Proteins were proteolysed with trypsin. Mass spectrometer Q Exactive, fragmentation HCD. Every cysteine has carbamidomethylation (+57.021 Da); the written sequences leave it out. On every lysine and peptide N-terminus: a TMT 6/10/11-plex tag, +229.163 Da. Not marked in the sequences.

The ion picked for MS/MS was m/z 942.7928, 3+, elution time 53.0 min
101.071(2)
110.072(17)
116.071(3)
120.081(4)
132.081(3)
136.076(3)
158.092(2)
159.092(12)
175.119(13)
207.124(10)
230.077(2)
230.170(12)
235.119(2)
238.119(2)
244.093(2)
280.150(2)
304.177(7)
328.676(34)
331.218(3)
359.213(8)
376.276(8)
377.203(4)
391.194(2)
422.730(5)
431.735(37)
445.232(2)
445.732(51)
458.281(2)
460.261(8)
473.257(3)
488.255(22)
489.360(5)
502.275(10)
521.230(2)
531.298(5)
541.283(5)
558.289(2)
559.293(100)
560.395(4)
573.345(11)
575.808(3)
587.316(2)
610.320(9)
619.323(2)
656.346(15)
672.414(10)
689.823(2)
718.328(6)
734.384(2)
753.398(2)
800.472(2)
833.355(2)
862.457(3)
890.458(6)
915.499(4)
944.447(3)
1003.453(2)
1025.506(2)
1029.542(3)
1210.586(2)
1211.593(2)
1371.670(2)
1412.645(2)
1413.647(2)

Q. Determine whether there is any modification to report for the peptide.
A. Yes. To be listed: deamidation on Q1 and oxidation on M18.

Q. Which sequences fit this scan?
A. Q(deam)EAPPHIFSISDNAYQFM(ox)LTDR
Confidence: 0.99

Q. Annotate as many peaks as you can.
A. 175.119 y1 | 391.194 y3 | 359.213 b1 | 488.255 b2 | 559.293 b3 | 656.346 b4 | 753.398 b5 | 890.458 b6 | 445.732 b6++ | 502.275 b7++ | 575.808 b8++ | 619.323 b9++ | 158.092 y1-NH3 | 587.316 y5-CH4SO | 734.384 y6-CH4SO | 1025.506 y8-CH4SO | 1210.586 y10-CH4SO | 1412.645 y12-CH4SO | 541.283 b3-H2O | 610.320 b9-H2O++ | 331.218 a1 | 460.261 a2 | 531.298 a3 | 862.457 a6 | 207.124 PH-CO internal | 230.077 DN internal | 235.119 PH internal | 101.071 immonium Q | 110.072 immonium H | 120.081 immonium F | 136.076 immonium Y | 230.170 cleaved tag | 1211.593 y10-CH4SO iso1 | 1413.647 y12-CH4SO iso1